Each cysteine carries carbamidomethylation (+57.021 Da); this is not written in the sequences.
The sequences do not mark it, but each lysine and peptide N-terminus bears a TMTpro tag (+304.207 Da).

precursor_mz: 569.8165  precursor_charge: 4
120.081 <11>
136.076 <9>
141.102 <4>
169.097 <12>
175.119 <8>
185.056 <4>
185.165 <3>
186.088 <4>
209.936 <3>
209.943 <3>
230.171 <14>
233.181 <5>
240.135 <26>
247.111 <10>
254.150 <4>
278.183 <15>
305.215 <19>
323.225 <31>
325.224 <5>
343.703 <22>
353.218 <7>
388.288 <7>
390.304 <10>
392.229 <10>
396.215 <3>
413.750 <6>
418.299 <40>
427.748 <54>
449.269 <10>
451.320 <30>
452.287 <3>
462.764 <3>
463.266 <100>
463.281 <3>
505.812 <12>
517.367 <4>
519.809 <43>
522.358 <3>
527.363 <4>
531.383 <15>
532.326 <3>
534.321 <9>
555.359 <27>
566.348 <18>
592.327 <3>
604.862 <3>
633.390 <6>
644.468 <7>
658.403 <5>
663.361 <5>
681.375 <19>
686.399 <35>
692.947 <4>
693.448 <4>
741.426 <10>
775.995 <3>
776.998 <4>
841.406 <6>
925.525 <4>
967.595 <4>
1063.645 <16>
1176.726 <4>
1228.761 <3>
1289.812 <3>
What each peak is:
* 451.32 = y1 +K
* 566.35 = y2 +D
* 681.38 = y3 +D
* 841.41 = y4 +C
* 418.30 = b1 +I
* 555.36 = b2 +H
* 278.18 = b2++
* 686.40 = b3 +M
* 343.70 = b3++
* 392.23 = b4++ +P
* 427.75 = b5++ +A
* 925.53 = b6 +A
* 463.27 = b6++
* 519.81 = b7++ +L
* 604.86 = b9++ +VA
* 663.36 = y3-H2O
* 390.30 = a1
* 527.36 = a2
* 658.40 = a3
* 141.10 = PA-CO internal
* 169.10 = PA internal
* 186.09 = AN internal
* 240.14 = PAA internal
* 353.22 = PAAL internal
* 452.29 = PAALV internal
* 305.22 = tag ion
ID: IHMPAALVANLCDDK
Assignment confidence: 99%
Bonds covered: 12 of 14 | Protein match: Choline dehydrogenase, mitochondrial (Chdh, Q6UPE0) | Species: Rattus norvegicus | Observed mass: 2275.237 Da | Order taken from the database: V8-A9, N10-L11

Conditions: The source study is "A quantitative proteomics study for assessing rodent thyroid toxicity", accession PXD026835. In terms of species, the sample is from Rattus norvegicus. The sample: strain: Wistar (RjHan:WI), male; material: liver; fraction: 1. The digestion used trypsin. The instrument was Q Exactive HF, and the fragmentation method was HCD.